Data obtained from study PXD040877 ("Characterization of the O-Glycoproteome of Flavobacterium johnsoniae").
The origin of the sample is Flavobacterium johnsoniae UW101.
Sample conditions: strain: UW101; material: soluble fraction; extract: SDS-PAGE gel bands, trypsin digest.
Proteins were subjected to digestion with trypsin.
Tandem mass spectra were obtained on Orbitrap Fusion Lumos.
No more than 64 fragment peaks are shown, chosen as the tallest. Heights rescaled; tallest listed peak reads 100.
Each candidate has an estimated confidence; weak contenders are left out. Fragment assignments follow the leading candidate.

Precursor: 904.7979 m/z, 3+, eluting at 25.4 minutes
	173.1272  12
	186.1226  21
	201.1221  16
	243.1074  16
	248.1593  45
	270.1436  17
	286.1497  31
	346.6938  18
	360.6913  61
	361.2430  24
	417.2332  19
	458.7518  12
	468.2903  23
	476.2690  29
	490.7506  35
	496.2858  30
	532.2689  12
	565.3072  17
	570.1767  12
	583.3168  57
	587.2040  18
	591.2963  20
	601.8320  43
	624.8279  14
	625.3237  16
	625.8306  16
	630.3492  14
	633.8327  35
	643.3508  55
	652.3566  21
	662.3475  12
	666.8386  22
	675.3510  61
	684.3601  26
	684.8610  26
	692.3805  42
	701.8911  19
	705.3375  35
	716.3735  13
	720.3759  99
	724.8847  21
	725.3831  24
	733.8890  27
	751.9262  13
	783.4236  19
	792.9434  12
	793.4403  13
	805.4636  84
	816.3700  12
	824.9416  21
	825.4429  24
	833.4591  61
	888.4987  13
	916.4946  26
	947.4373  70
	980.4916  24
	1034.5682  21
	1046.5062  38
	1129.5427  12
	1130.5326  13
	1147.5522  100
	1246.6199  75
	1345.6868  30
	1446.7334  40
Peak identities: {"y2 +TK": 248.1593, "y3 +L": 361.2430, "y4 +D": 476.2690, "y5 +D": 591.2963, "y6 +N": 705.3375, "y8 +NQ": 947.4373, "y9 +V": 1046.5062, "y10 +T": 1147.5522, "y11 +V": 1246.6199, "y12 +V": 1345.6868, "y13 +T": 1446.7334, "b2 +RE": 286.1497, "b4 +PI": 496.2858, "b5 +S": 583.3168, "b6 +H": 720.3759, "b6(2+)": 360.6913, "b7 +I": 833.4591, "b7(2+)": 417.2332, "b8 +M[Oxidation]": 980.4916, "b8(2+)": 490.7506, "b10(2+) +TK[Carbamidomethyl]": 633.8327, "b11(2+) +T": 684.3601, "b12(2+) +V": 733.8890, "b13(2+) +V": 783.4236, "y7-NH3": 816.3700, "y10-H2O": 1129.5427, "y10-NH3": 1130.5326, "b5-H2O": 565.3072, "b8-CH4SO": 916.4946, "b9-H2O(2+)": 532.2689, "b10-H2O(2+)": 624.8279, "b10-NH3(2+)": 625.3237, "b11-H2O(2+)": 675.3510, "b12-H2O(2+)": 724.8847, "b12-NH3(2+)": 725.3831, "b14-H2O(2+)": 824.9416, "a4": 468.2903, "a6": 692.3805, "a7": 805.4636, "internal-IS-CO": 173.1272, "internal-IS": 201.1221, "internal-NQ": 243.1074, "b10-NH3(2+) isotope": 625.8306, "b11(2+) isotope": 684.8610, "b14-H2O(2+) isotope": 825.4429}
Sequence: REPISHIM[Oxidation]TK[Carbamidomethyl]TVVTVNQNDDLTK, medium
Measured neutral mass: 2711.372 Da